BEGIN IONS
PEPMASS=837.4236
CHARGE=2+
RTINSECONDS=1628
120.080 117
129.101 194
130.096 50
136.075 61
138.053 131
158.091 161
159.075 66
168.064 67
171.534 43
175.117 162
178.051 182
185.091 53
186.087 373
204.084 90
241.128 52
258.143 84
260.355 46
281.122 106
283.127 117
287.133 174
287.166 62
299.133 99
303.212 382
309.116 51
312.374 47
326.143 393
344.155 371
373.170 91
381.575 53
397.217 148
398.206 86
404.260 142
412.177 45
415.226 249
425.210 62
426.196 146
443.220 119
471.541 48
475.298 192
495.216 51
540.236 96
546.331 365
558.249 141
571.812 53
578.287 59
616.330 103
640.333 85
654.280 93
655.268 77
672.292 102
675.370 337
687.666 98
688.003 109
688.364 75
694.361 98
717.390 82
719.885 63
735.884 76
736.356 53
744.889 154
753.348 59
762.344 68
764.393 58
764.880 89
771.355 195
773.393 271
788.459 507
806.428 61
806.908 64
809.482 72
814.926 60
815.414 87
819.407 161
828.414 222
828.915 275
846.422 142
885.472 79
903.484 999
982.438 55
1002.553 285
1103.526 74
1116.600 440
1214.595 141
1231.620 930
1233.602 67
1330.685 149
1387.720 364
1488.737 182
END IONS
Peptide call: [+57.0215]-AGTGVDNVDLEAATRK - 0.75 or anything else - 0.25
Fragment matches:
303.21,y2
404.26,y3
475.30,y4
546.33,y5
675.37,y6
788.46,y7
903.48,y8
1002.55,y9
1116.60,y10
1231.62,y11
1330.69,y12
1387.72,y13
694.36,y13²⁺
1488.74,y14
744.89,y14²⁺
773.39,y15²⁺
186.09,b2
287.13,b3
344.16,b4
443.22,b5
558.25,b6
672.29,b7
771.36,b8
129.10,y1-H2O
885.47,y8-H2O
1214.60,y11-NH3
735.88,y14-H2O²⁺
736.36,y14-NH3²⁺
764.39,y15-H2O²⁺
764.88,y15-NH3²⁺
326.14,b4-H2O
425.21,b5-H2O
540.24,b6-H2O
654.28,b7-H2O
655.27,b7-NH3
753.35,b8-H2O
982.44,b10-NH3
158.09,a2
415.23,a5
828.41,parent-H2O²⁺
828.92,parent-NH3²⁺
159.08,internal GT
258.14,internal TGV
373.17,internal TGVD

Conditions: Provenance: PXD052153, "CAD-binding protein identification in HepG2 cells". Species: Homo sapiens. Digest: trypsin. Precursors were fragmented using HCD; instrument: Q Exactive.